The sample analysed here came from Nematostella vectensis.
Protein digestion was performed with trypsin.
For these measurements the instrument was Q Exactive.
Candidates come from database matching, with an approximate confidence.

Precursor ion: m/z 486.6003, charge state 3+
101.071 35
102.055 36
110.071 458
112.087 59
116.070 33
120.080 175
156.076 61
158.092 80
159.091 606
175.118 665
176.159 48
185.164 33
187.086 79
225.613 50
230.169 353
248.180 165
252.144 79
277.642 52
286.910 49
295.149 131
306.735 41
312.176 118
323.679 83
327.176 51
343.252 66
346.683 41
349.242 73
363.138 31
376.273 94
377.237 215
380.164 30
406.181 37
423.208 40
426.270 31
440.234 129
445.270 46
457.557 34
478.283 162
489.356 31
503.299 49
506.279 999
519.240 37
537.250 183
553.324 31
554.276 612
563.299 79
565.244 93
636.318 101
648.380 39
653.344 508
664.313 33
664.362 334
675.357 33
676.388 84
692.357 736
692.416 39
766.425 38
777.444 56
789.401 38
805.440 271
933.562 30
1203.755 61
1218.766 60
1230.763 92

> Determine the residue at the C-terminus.
R = arginine.

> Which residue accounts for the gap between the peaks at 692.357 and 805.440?
The observed gap, 113.083, agrees with the residue mass of leucine or isoleucine (L/I), 113.084.

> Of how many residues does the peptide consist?
A total of 9 residues.

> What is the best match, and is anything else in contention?
(tmt)-FEWLVNQHR, 99%

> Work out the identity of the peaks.
m/z 101.071: Q immonium
m/z 102.055: E immonium
m/z 110.071: H immonium
m/z 112.087: R-NH3 immonium
m/z 120.080: F immonium
m/z 158.092: y1-NH3
m/z 159.091: W immonium
m/z 175.118: y1
m/z 230.169: whole tag
m/z 277.642: y4(2+)
m/z 295.149: y2-NH3
m/z 312.176: y2
m/z 327.176: y5(2+)
m/z 349.242: a1
m/z 377.237: b1
m/z 380.164: internal NQH
m/z 423.208: y3-NH3
m/z 440.234: y3
m/z 478.283: a2
m/z 506.279: b2
m/z 537.250: y4-NH3
m/z 554.276: y4
m/z 636.318: y5-NH3
m/z 653.344: y5
m/z 664.362: a3
m/z 692.357: b3
m/z 766.425: y6
m/z 777.444: a4
m/z 805.440: b4